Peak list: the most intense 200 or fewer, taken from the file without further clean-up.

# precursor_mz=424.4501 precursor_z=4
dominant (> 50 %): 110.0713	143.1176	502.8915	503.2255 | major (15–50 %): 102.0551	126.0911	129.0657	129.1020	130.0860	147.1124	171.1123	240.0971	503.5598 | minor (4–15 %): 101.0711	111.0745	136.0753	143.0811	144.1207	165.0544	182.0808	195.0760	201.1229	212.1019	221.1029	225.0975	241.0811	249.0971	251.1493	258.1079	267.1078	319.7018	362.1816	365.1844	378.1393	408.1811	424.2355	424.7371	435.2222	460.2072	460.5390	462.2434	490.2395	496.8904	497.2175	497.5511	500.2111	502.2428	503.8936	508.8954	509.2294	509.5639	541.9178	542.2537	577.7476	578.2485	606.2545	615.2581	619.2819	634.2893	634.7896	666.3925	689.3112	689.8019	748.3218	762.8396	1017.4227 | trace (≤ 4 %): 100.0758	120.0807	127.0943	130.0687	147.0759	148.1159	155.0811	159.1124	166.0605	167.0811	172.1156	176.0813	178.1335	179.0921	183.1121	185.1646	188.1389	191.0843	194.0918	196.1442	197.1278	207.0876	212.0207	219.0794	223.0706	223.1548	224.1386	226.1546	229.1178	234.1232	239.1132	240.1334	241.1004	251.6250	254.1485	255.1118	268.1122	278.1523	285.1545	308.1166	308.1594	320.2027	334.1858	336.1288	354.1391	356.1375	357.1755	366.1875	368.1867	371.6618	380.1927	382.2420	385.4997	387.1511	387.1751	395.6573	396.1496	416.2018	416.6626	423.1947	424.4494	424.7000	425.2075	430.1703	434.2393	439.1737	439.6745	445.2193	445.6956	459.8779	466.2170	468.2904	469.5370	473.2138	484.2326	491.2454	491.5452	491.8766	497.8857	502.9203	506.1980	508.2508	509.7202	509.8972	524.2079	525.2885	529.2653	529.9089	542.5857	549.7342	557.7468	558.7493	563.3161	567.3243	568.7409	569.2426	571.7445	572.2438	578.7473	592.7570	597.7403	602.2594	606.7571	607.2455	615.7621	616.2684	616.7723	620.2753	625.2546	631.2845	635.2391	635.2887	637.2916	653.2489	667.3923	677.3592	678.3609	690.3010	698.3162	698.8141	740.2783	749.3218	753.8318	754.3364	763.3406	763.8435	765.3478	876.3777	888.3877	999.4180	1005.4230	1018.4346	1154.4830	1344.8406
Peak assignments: immonium Q = 101.0711 | immonium E = 102.0551 | immonium H = 110.0713 | immonium H isotope = 111.0745 | y1-H2O+ = 129.1020 | y1-NH3+ = 130.0860 | a2+ = 143.1176 | a2+ isotope = 144.1207 | y1+ = 147.1124 | y1+ isotope = 148.1159 | b2+ = 171.1123 | b2+ isotope = 172.1156 | internal SM-CO = 191.0843 | internal VE-CO = 201.1229 | internal HS-H2O = 207.0876 | internal SM = 219.0794 | internal LH-CO = 223.1548 | internal HS = 225.0975 | internal VE = 229.1178 | internal HE-CO = 239.1132 | internal EQ-H2O = 240.0971 | internal EQ-H2O isotope = 241.1004 | internal HE-H2O = 249.0971 | internal LH = 251.1493 | y4++ = 251.6250 | internal EQ = 258.1079 | internal HE = 267.1078 | internal HE isotope = 268.1122 | y2+ = 278.1523 | internal EHS-H2O = 336.1288 | internal EHS = 354.1391 | internal HSM = 356.1375 | internal VEQ = 357.1755 | internal LHE-H2O = 362.1816 | y3+ = 365.1844 | y3+ isotope = 366.1875 | y6-NH3++ = 371.6618 | internal HEE-H2O = 378.1393 | internal LHE = 380.1927 | y9+++ = 385.4997 | internal EEQ = 387.1511 | internal HEE = 396.1496 | parent++++ = 424.4494 | b8-NH3++ = 460.2072 | b12+++ = 473.2138 | y4-H2O+ = 484.2326 | y8-H2O++ = 500.2111 | y4+ = 502.2428 | internal EQLH = 508.2508 | y12+++ = 508.8954 | y12+++ isotope = 509.2294 | y12+++ 2nd isotope = 509.5639 | y12+++ 3rd isotope = 509.8972 | internal HEEQ = 524.2079 | y13+++ = 541.9178 | y13+++ isotope = 542.2537 | y13+++ 2nd isotope = 542.5857 | y9-H2O++ = 568.7409 | y9-H2O++ isotope = 569.2426 | y9++ = 577.7476 | y9++ isotope = 578.2485 | y9++ 2nd isotope = 578.7473 | y5+ = 631.2845 | y10++ = 634.2893 | y10++ isotope = 634.7896 | y10++ 2nd isotope = 635.2887 | y11-H2O++ = 689.3112 | y11-NH3++ = 689.8019 | y11-NH3++ isotope = 690.3010 | y11++ = 698.3162 | y11++ isotope = 698.8141 | y12-H2O++ = 753.8318 | y12++ = 762.8396 | y12++ isotope = 763.3406 | y12++ 2nd isotope = 763.8435 | y7+ = 888.3877 | y8-H2O+ = 999.4180 | y8+ = 1017.4227 | y8+ isotope = 1018.4346 | y9+ = 1154.4830
Proposed sequence: AVEQLHEEQEHSMK (prob. 99%)
Molecular formula: C70H111N21O26S; Calculated monoisotopic mass: 1693.7730 Da; Mass error: -1.0 ppm; Intensity explained: 53%; Bond coverage: 12 of 13; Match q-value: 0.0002; Precursor neutral mass: 1693.771 Da; Order not fixed by the main ion series: E8-Q9

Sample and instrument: Source organism: Brugia malayi. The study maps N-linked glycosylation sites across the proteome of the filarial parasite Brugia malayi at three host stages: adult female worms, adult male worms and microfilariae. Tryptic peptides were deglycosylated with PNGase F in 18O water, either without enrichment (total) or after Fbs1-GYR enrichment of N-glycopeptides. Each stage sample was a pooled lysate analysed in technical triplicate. Sample details: material: whole worms; time: adult female; treatment: PNGase F deglycosylation in 18O water; extract: total tryptic peptides (no enrichment). For digestion, trypsin was used. Peptides were fragmented with HCD and the spectra were recorded on Q Exactive.